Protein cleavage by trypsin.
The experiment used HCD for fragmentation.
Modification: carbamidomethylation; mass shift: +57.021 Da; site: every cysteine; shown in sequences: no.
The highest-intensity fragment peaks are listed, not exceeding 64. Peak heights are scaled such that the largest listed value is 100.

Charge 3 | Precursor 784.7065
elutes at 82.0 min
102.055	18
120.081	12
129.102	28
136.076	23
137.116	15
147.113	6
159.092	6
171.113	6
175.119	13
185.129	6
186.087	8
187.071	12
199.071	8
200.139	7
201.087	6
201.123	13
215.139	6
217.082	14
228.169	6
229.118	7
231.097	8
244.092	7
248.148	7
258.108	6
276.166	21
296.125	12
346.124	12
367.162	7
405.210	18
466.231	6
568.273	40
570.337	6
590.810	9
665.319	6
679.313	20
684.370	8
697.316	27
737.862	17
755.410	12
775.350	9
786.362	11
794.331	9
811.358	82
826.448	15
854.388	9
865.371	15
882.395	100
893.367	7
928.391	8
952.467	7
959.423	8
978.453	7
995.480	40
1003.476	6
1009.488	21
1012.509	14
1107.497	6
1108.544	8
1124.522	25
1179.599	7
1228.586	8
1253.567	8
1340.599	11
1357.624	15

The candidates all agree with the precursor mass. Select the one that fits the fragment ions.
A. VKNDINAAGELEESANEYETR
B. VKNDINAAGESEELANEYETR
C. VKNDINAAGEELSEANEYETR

The answer is VKNDINAAGESEELANEYETR, option B.

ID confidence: almost certain
Fragment assignments:
102.06: immonium E
136.08: immonium Y
175.12: y1
185.13: internal LA
186.09: internal NA
187.07: internal GE
199.07: internal ES-H2O
201.12: internal DI-CO
217.08: internal ES
228.17: b2
229.12: internal DI
231.10: internal ET
244.09: internal NE
258.11: internal AGE
276.17: y2
346.12: internal ESE
405.21: y3
568.27: y4
679.31: b13++
684.37: b6
697.32: y5
755.41: b7
794.33: y6-NH3
811.36: y6
826.45: b8
865.37: y7-NH3
882.40: y7
978.45: y8-NH3
995.48: y8
1012.51: b10
1107.50: y9-NH3
1124.52: y9
1228.59: b12
1253.57: y10
1340.60: y11
1357.62: b13